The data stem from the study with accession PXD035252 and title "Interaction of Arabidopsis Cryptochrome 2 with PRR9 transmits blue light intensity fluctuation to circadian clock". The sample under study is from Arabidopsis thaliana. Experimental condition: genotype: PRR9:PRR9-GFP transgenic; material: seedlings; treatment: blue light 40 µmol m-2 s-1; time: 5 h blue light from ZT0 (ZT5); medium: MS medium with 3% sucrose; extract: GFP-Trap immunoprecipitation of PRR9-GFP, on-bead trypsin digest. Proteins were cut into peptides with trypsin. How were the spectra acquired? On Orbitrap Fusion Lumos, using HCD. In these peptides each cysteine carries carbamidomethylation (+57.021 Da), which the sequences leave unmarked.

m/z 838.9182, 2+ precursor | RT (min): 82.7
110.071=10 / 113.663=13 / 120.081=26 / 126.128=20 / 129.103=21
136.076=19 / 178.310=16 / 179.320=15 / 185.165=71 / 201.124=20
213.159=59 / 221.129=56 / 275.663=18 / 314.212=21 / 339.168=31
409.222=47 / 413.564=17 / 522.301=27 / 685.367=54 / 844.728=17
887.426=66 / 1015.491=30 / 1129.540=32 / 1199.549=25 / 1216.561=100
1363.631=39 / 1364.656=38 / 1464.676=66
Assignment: IVTFSNQSDYISFR (0.99)
Modifications: none | Formula: C76H113N19O24 | Precursor error: +0.8 ppm | Intensity explained: 72% | Bond coverage: 9 of 13 | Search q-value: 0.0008 | Measured neutral mass: 1675.822 Da | Residues whose order the peaks leave open: I1-V2, S8-D9, S12-R14
Assigned peaks: y10 = 1216.561; a2 = 185.165; y12 = 1464.676; y7 = 887.426; b2 = 213.159; y5 = 685.367; y3 = 409.222; y11 = 1363.631; y9 = 1129.540; y8 = 1015.491; y4 = 522.301; immonium F = 120.081; y10-NH3 = 1199.549; b3 = 314.212; internal VT = 201.124; immonium Y = 136.076